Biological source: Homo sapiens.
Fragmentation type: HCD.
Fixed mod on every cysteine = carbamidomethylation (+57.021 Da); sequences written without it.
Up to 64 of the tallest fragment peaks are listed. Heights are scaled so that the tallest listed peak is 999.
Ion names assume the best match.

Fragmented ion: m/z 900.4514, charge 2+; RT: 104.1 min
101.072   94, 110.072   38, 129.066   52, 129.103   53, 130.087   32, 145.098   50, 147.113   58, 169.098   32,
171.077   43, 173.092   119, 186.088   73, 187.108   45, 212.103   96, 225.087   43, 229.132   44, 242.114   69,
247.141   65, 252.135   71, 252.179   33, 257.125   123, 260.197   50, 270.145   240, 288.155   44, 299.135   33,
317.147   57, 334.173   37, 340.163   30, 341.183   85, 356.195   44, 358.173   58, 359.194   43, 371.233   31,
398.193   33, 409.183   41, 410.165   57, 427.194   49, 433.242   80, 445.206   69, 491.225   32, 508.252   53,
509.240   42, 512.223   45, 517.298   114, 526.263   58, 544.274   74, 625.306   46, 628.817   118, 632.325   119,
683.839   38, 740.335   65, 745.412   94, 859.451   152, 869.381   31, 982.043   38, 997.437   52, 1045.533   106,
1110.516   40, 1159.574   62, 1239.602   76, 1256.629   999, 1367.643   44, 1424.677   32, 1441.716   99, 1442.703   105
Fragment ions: 147.113 (y1 +K) | 260.197 (y2 +L) | 517.298 (y4 +EQ) | 632.325 (y5 +D) | 745.412 (y6 +L) | 859.451 (y7 +N) | 1045.533 (y8 +W) | 1159.574 (y9 +N) | 1256.629 (y10 +P) | 628.817 (y10++) | 1441.716 (y12 +GQ) | 187.108 (b2 +VS) | 288.155 (b3 +T) | 359.194 (b4 +A) | 544.274 (b6 +GQ) | 129.103 (y1-H2O) | 130.087 (y1-NH3) | 371.233 (y3-NH3) | 1239.602 (y10-NH3) | 683.839 (y11-H2O++) | 1424.677 (y12-NH3) | 169.098 (b2-H2O) | 270.145 (b3-H2O) | 341.183 (b4-H2O) | 526.263 (b6-H2O) | 129.066 (internal-AG) | 145.098 (internal-TA-CO) | 173.092 (internal-TA) | 186.088 (internal-GQ) | 212.103 (internal-PN) | 257.125 (internal-AGQ) | 317.147 (internal-STAG) | 340.163 (internal-QPN) | 358.173 (internal-TAGQ) | 512.223 (internal-PNWN) | 625.306 (internal-PNWNL) | 740.335 (internal-PNWNLD) | 101.072 (imm Q)
Best hit: VSTAGQPNWNLDEQLK
Match probability: 99%
Formula: C78H122N22O27 | Explained intensity: 75% | Backbone bonds with an ion: 12 of 15 | Protein match: AT-rich interactive domain-containing protein 3B (ARID3B, Q8IVW6) | Residues: 168-183 | Species: Homo sapiens | Neutral mass: 1798.888 Da | Residues whose order the peaks leave open: V1-S2, G5-Q6, E13-Q14